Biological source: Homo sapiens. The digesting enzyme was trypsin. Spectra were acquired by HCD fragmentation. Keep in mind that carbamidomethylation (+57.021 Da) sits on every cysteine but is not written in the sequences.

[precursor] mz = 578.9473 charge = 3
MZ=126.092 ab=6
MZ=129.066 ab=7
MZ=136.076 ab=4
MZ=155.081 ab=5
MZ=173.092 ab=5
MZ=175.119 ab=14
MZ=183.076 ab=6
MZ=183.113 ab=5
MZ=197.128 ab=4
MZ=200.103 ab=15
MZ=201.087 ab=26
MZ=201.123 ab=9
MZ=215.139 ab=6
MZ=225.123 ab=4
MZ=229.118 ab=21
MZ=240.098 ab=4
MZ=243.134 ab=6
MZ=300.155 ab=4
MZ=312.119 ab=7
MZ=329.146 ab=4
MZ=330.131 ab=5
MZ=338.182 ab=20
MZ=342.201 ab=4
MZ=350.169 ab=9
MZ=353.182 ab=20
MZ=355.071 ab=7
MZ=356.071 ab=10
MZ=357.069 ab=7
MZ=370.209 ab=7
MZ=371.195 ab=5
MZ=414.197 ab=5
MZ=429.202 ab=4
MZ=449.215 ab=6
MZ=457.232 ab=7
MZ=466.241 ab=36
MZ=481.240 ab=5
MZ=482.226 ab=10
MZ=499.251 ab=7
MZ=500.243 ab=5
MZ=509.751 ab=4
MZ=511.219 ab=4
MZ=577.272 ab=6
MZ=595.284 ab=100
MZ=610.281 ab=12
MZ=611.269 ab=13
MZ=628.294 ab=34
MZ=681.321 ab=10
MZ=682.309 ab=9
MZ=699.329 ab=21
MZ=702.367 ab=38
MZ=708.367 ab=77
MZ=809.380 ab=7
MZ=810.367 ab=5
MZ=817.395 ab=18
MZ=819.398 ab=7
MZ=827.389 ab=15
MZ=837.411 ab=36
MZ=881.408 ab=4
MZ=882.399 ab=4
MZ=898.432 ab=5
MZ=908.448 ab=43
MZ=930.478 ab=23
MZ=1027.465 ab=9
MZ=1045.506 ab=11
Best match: [+42.0106]-QAKEEAQAEIEQYR, probability 0.98
Modified residues: acetylation on the N-terminus; Monoisotopic mass: 1733.8220 Da; Mass error: -1.1 ppm; Share of listed intensity explained: 76%; Bonds covered: 11 of 13; Source protein: V-type proton ATPase subunit G 1 (ATP6V1G1, O75348); Species: Homo sapiens; Residues whose order the peaks leave open: Q1-K3
Labelled peaks:
| m/z | ion |
|---|---|
| 136.08 | Imm-Y |
| 173.09 | internal EA-CO |
| 175.12 | y(1) |
| 183.08 | internal EA-H2O |
| 200.10 | internal AQ |
| 201.09 | internal EA |
| 215.14 | internal EI-CO |
| 225.12 | internal EI-H2O |
| 243.13 | internal EI |
| 312.12 | internal EEA-H2O |
| 329.15 | internal EAQ |
| 330.13 | internal EEA |
| 338.18 | y(2) |
| 350.17 | b(6)²⁺ |
| 353.18 | b(3)-NH3 |
| 370.21 | b(3) |
| 371.20 | internal IEQ |
| 414.20 | b(7)²⁺ |
| 449.22 | y(3)-NH3 |
| 466.24 | y(3) |
| 481.24 | b(4)-H2O |
| 482.23 | b(4)-NH3 |
| 499.25 | b(4) |
| 509.75 | y(8)-H2O²⁺ |
| 577.27 | y(4)-H2O |
| 595.28 | y(4) |
| 610.28 | b(5)-H2O |
| 611.27 | b(5)-NH3 |
| 628.29 | b(5) |
| 681.32 | b(6)-H2O |
| 682.31 | b(6)-NH3 |
| 699.33 | b(6) |
| 708.37 | y(5) |
| 809.38 | b(7)-H2O |
| 810.37 | b(7)-NH3 |
| 819.40 | y(6)-H2O |
| 827.39 | b(7) |
| 837.41 | y(6) |
| 881.41 | b(8)-NH3 |
| 898.43 | b(8) |
| 908.45 | y(7) |
| 1027.47 | b(9) |